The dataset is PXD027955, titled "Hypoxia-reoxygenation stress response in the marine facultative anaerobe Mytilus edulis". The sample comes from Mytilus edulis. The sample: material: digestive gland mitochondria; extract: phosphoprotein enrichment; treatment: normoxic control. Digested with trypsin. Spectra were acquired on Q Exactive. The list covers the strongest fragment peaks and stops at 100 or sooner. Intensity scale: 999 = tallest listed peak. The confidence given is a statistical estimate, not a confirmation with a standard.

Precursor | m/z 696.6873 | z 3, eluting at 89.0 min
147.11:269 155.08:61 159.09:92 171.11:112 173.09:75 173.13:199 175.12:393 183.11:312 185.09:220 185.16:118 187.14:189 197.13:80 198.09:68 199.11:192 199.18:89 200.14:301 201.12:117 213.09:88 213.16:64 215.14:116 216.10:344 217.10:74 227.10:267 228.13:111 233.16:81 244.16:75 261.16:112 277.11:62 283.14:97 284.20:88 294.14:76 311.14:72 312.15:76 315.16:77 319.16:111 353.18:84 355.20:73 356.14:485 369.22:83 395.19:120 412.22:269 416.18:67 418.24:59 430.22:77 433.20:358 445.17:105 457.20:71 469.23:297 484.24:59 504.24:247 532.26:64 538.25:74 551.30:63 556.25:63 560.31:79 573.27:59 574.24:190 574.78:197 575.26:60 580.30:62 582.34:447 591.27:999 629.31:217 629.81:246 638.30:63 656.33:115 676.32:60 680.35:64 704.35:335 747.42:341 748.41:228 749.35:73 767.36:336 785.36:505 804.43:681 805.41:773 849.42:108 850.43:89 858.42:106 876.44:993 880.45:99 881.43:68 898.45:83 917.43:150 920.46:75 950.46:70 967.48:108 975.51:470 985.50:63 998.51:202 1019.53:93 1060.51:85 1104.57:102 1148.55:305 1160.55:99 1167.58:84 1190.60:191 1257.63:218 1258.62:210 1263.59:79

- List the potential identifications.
  QVTTPEEISQVATISANGDK (confidence 99%)

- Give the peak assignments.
  y1 (147.11), y3 (319.16), y4 (433.20), y5 (504.24), y6 (591.27), y7 (704.35), y8 (805.41), y9 (876.44), y10 (975.51), y12 (1190.60), y17^2+ (880.45), b2 (228.13), b4 (430.22), b6 (656.33), b7 (785.36), b8 (898.45), b9 (985.50), y4-NH3 (416.18), y6-H2O (573.27), y6-NH3 (574.24), y9-H2O (858.42), b3-NH3 (312.15), b4-H2O (412.22), b6-H2O (638.30), b7-H2O (767.36), b8-NH3 (881.43), b9-H2O (967.48), a2 (200.14), int(AT-H2O) (155.08), int(VA) (171.11), int(AT) (173.09), int(VT-CO) (173.13), int(VT-H2O) (183.11), int(TI-CO) (187.14), int(TI-H2O) (197.13), int(SQ-H2O) (198.09), int(TP) (199.11), int(VT) (201.12), int(TI) (215.14), int(SQ) (216.10), int(PE) (227.10), int(SQV) (315.16), int(PEE) (356.14), int(TPEE) (457.20), int(PEEI) (469.23)

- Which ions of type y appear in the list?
  y1, y3, y4, y5, y6, y7, y8, y9, y10, y12 and y17.